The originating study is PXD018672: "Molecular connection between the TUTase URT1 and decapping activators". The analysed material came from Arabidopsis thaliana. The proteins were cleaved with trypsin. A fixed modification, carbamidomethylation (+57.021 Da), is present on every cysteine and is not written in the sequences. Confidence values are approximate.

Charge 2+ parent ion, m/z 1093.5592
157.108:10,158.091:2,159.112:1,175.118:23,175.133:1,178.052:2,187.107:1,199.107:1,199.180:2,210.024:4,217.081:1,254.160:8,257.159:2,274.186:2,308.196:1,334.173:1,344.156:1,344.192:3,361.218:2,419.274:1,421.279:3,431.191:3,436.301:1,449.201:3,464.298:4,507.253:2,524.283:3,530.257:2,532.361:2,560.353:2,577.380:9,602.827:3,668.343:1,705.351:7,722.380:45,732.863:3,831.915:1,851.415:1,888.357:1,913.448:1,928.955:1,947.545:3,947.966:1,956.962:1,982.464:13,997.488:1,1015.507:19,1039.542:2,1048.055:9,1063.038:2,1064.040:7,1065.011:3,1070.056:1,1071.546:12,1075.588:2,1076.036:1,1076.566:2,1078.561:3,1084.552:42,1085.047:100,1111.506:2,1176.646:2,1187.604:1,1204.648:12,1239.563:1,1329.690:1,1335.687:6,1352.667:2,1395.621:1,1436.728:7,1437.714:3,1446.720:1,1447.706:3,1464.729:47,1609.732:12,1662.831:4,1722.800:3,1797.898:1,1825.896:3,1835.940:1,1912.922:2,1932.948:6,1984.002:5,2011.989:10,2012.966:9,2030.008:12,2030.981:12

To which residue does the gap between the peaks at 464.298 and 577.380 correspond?
Gap of 113.082 observed, consistent with residue mass 113.084 for leucine or isoleucine (L/I).

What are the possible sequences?
* RPPILPCLQEMEPTYSVR	confident, 99%

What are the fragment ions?
1085.047  prec-17^2
1464.729  b12
722.380  y6
1084.552  prec-18^2
175.118  y1
1015.507  y17^2
982.464  y8
2030.008  y17
1204.648  b10
1609.732  y13
157.108  y1-18
2011.989  b17
2012.966  y17-17
577.380  b5
254.160  b2
1436.728  a12
705.351  y6-17
1335.687  b11
1932.948  y16
1984.002  a17
464.298  b4
1662.831  b14
1722.800  y14
1825.896  b15
344.192  y3-17
602.827  b10^2
421.279  internal PPIL
524.283  y4
732.863  b12^2
947.545  b8
449.201  internal PTYS
1447.706  b12-17
507.253  y4-17
158.091  y1-17
1912.922  b16
257.159  y2-17
274.186  y2
1176.646  a10
361.218  y3
1111.506  y9
560.353  b5-17
1239.563  y10
851.415  y7
831.915  b14^2
436.301  a4
956.962  b16^2
159.112  internal SV-28
668.343  b11^2
1797.898  a15
308.196  internal PPI
913.448  b15^2
997.488  b17-18^2
187.107  internal SV
1446.720  b12-18
199.107  internal PT
947.966  b16-18^2

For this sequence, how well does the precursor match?
The m/z should be 1093.5585 in theory, so the error is +0.7 ppm.

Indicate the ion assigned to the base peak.
The peak at m/z 1085.047 comes from prec-17^2, that is, the whole peptide after loss of ammonia.

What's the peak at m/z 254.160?
m/z 254.160 represents b2, namely the first 2 residues (RP), charge 1+.

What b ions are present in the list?
b2, b4, b5, b8, b10, b11, b12, b14, b15, b16 and b17.